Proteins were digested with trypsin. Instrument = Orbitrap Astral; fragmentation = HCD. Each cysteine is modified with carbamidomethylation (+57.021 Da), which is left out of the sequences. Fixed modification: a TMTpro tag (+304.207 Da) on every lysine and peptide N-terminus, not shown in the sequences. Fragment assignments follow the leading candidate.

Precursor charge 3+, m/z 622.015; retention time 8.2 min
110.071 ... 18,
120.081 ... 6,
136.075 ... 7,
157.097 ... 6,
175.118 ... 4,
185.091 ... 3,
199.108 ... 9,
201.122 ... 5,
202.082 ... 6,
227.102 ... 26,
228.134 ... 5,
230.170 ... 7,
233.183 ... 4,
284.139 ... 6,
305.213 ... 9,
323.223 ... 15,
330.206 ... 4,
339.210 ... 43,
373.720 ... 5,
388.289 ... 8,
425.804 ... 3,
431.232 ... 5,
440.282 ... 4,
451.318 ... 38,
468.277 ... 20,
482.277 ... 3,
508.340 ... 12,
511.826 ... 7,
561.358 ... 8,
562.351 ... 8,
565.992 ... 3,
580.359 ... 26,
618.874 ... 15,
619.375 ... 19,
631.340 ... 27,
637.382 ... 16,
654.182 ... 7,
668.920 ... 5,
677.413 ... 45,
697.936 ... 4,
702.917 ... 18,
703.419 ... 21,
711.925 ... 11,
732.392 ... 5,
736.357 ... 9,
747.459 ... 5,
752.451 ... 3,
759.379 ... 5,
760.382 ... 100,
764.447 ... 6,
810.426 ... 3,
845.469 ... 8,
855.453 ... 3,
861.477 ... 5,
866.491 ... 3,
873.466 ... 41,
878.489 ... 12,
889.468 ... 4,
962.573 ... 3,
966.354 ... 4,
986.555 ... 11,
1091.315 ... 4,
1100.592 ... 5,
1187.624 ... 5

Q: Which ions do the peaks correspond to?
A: 136.075 [Imm-Y], 157.097 [int. SP-28], 185.091 [int. SP], 199.108 [int. PE-28], 202.082 [int. NS], 227.102 [int. PE], 228.134 [int. LN], 305.213 [intact tag], 330.206 [y3-18^2], 339.210 [y3^2], 373.720 [y4-18^2], 431.232 [y5-17^2], 440.282 [a1], 451.318 [y1], 468.277 [b1], 562.351 [y2-18], 580.359 [y2], 631.340 [b2], 677.413 [y3], 732.392 [a3], 760.382 [b3], 764.447 [y4], 845.469 [a4], 855.453 [b4-18], 873.466 [b4], 878.489 [y5], 986.555 [b5], 1100.592 [b6], 1187.624 [b7]

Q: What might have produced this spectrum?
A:
- YYEILNSPEK: very strong, 99%